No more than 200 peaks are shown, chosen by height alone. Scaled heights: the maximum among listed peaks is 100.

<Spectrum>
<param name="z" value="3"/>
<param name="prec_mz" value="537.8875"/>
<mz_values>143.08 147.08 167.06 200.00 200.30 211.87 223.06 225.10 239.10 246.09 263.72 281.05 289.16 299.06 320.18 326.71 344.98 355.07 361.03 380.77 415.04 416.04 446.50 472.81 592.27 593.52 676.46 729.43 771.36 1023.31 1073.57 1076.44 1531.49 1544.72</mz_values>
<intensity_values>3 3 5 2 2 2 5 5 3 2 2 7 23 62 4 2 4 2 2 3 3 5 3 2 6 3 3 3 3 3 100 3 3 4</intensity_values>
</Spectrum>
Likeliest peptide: SSM(+15.99)NSHMTQSTDNR
Confidence: 30%
Other contenders: SSMNSHM(+15.99)TQSTDNR - 30%; something else - 40%
The site of the modification is ambiguous.
Peaks accounted for (best match):
- y(2)+, 289.16
- y(5)+, 592.27
- a(2)+, 147.08

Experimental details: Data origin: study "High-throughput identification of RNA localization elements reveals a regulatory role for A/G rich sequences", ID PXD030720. Organism: Mus musculus. The sample: material: RNA pull-down eluate from differentiated neuronal cell lysate; extract: desthiobiotinylated RNA affinity purification. Proteins were digested with trypsin. Data were collected on Q Exactive HF. These are deconvoluted peaks, so an ion of higher charge, the precursor included, can appear at its 1+ m/z.